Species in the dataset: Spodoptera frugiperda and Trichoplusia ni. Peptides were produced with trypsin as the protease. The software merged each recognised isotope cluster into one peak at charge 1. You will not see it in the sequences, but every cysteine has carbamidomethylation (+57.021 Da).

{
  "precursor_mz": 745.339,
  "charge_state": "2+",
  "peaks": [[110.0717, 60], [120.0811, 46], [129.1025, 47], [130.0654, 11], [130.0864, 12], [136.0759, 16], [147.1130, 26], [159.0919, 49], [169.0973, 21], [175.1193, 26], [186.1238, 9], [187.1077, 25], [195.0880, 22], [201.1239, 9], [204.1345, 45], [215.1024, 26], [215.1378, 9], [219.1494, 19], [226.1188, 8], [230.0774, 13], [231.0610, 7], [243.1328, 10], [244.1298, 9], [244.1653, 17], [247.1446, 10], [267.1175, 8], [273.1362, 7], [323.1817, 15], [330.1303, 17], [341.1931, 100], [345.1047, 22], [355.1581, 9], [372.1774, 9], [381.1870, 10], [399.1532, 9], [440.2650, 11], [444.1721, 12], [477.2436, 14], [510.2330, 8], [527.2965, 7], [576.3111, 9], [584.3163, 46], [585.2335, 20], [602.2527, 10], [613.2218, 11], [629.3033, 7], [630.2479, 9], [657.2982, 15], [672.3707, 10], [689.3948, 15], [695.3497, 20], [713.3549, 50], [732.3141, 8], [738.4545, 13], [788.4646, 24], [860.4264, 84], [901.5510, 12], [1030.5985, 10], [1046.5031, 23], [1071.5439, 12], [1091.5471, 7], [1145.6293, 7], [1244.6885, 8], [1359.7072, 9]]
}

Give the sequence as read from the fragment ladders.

The 2+ precursor ion, m/z 745.339, has neutral mass 1488.663 Da.

y-ion series, C-terminus onward, starting at 19.018 (water plus a proton):
y1 147.1130: +128.0952 = K
y2 204.1345: +57.0215 = G
y3 341.1931: +137.0586 = H
y4 440.2650: +99.0719 = V
y5 527.2965: +87.0315 = S
y6 584.3163: +57.0198 = G
y7 713.3549: +129.0386 = E
y8 860.4264: +147.0715 = F
y9 1046.5031: +186.0767 = W
From the final y ion to the whole peptide (MH+): 443.17 = a gap, left open

Reading the b ions from the N-terminus, with a proton (1.007) as the start:
b2 215.1024: +214.0951 = a gap that may be D + V (this step gives no order)
b3 330.1303: +115.0279 = D
b4 444.1721: +114.0418 = N
b5 630.2479: +186.0758 = W

What the steps support is <214.0951>DNWFEGSVHGK; they leave the rest open.

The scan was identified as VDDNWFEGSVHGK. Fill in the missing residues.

VD accounts for the 214.0951 gap (calc. 214.095).
The peptide's calculated mass is 1488.663 Da.

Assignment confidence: confident
What each peak is:
y1+ +K 147.1130
y2+ +G 204.1345
y3+ +H 341.1931
y4+ +V 440.2650
y5+ +S 527.2965
y6+ +G 584.3163
y7+ +E 713.3549
y8+ +F 860.4264
y9+ +W 1046.5031
b2+ +VD 215.1024
b3+ +D 330.1303
b4+ +N 444.1721
b5+ +W 630.2479
y1-H2O+ 129.1025
y1-NH3+ 130.0864
y2-H2O+ 186.1238
y3-H2O+ 323.1817
y7-H2O+ 695.3497
b5-NH3+ 613.2218
a2+ 187.1077
a5+ 602.2527
int. HG 195.0880
int. GSV-H2O 226.1188
int. DN 230.0774
int. DD 231.0610
int. GSV 244.1298
int. DDN 345.1047
int. GSVH 381.1870
imm(H) 110.0717
imm(F) 120.0811
imm(W) 159.0919